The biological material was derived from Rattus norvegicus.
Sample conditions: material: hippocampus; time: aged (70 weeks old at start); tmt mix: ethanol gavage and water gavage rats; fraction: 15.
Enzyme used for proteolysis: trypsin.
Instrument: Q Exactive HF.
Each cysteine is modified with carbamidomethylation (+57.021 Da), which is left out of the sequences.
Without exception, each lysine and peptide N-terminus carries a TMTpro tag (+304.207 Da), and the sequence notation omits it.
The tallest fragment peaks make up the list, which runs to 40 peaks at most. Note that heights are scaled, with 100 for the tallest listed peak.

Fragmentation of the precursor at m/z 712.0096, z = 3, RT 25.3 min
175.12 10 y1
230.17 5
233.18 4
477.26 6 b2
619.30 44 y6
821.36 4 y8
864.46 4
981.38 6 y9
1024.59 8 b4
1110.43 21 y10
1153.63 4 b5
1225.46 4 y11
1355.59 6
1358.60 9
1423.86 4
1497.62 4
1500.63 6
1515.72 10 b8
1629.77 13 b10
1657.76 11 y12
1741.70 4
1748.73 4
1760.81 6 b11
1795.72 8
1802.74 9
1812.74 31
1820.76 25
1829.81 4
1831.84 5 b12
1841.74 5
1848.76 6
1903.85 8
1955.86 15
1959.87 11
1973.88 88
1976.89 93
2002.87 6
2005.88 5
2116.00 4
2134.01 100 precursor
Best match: GDKDECSDGGMAQR
Confidence: secure
PTMs: only the fixed ones
Formula: C72[13C]14H142N22[15N]4O32S2
Monoisotopic mass: 2133.0076 Da
Precursor error: -0.3 ppm
Explained intensity: 41%
Bonds covered: 10 of 13
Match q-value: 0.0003
Protein match: Centrosomal protein 170B (Cep170b, D4A1G8)
Species: Rattus norvegicus
Neutral mass: 2133.007 Da
Residues the ladder does not order: G1-D2, S7-D8